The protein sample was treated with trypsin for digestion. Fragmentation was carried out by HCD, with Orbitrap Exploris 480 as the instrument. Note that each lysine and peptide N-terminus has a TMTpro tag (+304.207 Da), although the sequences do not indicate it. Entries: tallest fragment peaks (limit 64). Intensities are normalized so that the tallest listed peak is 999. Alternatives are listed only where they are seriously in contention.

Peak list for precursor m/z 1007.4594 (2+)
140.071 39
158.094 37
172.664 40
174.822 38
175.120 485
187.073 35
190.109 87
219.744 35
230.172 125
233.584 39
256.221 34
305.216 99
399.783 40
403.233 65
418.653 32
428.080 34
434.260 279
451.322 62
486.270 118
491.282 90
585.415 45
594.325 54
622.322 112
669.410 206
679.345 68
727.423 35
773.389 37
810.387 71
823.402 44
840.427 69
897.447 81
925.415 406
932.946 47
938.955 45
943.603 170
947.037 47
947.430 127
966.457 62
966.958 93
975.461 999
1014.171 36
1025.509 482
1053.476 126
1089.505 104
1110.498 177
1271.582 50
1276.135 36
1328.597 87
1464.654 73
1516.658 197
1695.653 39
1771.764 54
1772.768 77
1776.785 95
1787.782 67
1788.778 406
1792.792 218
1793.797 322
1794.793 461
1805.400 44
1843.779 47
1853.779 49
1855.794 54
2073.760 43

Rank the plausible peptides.
EGMGMDQGPQEM[Oxidation]IDR (99%)

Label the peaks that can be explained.
y1-NH3 (158.094), y1 (175.120), intact tag (305.216), y3 (403.233), b1 (434.260), y4-CH4SO (486.270), b2 (491.282), a3 (594.325), b3 (622.322), b4 (679.345), b5 (810.387), y7-CH4SO (840.427), y8-CH4SO (897.447), b6 (925.415), parent-CH4SO++ (975.461), y9-CH4SO (1025.509), b7 (1053.476), y9 (1089.505), b8 (1110.498), y11-CH4SO (1271.582), y12-CH4SO (1328.597), b11 (1464.654), y14-CH4SO (1516.658)

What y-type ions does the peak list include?
y1, y3 and y9.

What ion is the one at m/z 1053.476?
The signal at m/z 1053.476 is annotated b7: the first 7 residues (EGMGMDQ), charge 1+.

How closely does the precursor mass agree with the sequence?
We calculate m/z 1007.4536, so the error is +5.8 ppm.